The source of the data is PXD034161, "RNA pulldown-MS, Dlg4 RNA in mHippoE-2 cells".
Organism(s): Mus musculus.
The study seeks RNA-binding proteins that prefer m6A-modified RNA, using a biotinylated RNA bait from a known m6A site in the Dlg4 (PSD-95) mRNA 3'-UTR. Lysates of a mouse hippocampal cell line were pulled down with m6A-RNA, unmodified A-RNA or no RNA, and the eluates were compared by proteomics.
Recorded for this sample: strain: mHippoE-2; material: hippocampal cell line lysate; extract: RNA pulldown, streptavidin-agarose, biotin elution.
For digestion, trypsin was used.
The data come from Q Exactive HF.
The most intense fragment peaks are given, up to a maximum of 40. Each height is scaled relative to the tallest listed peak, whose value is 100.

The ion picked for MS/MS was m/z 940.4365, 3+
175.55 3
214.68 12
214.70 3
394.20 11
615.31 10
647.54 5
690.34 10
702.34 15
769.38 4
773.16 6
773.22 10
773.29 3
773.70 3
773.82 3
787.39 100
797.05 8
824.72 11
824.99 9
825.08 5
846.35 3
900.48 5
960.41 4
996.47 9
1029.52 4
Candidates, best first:
- KEGSAAASPADM[Oxidation]ELDSDVEIPPGSQSSK [highly likely, 90%]
Molecular formula: C115H187N31O49S
Calculated monoisotopic mass: 2818.2815 Da
Precursor mass error: +2.2 ppm
Matched intensity: 64%
Bond coverage: 7 of 27
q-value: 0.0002
From protein: Zinc finger CCHC domain-containing protein 8 (Zcchc8, Q9CYA6)
Peak identities: {"787.39": "y8", "702.34": "b8", "394.20": "y8^2", "690.34": "y7", "615.31": "b7", "900.48": "y9", "1029.52": "y10", "960.41": "b19^2", "769.38": "y8-18", "846.35": "b17^2"}